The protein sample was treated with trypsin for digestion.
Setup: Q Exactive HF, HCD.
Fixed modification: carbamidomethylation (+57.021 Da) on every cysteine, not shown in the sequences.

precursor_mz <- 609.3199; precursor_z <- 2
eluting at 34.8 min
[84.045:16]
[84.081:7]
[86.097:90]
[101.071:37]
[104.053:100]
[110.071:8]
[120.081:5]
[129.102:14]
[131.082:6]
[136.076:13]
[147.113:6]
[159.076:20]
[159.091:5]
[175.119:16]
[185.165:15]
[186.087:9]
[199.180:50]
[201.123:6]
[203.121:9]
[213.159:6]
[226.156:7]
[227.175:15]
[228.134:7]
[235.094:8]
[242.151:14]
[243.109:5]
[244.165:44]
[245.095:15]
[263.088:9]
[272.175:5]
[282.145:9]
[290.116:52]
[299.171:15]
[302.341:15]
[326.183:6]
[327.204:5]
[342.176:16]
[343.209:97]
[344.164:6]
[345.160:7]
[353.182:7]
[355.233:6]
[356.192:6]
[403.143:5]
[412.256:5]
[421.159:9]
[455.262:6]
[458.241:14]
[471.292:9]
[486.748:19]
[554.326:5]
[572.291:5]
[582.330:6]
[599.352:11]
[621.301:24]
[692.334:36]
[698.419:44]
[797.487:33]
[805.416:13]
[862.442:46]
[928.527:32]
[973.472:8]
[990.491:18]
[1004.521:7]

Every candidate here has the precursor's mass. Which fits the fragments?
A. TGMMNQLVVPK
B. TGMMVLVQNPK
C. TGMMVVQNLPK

Answer: C
Count of matched b and y ions: 7 for A, 8 for B and 10 for C.

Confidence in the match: secure
Assigned peaks: 84.045 is imm(Q-NH3), 84.081 is imm(K-NH3), 86.097 is imm(L/I), 101.071 is imm(Q), 104.053 is imm(M), 129.102 is y1-H2O, 131.082 is a2, 147.113 is y1, 159.076 is b2, 226.156 is y2-H2O, 244.165 is y2, 290.116 is b3, 327.204 is int. VVQ, 342.176 is int. VQN, 356.192 is int. QNL, 403.143 is b4-H2O, 421.159 is b4, 455.262 is int. VQNL, 458.241 is int. MVVQ, 471.292 is y4, 582.330 is y5-NH3, 599.352 is y5, 698.419 is y6, 797.487 is y7, 928.527 is y8
Probably co-isolated: LLQGLAYDPAR [z=2] - 175.119 is y1, 227.175 is b2, 343.209 is y3, 355.233 is b3, 412.256 is b4, 621.301 is y5, 692.334 is y6, 805.416 is y7, 862.442 is y8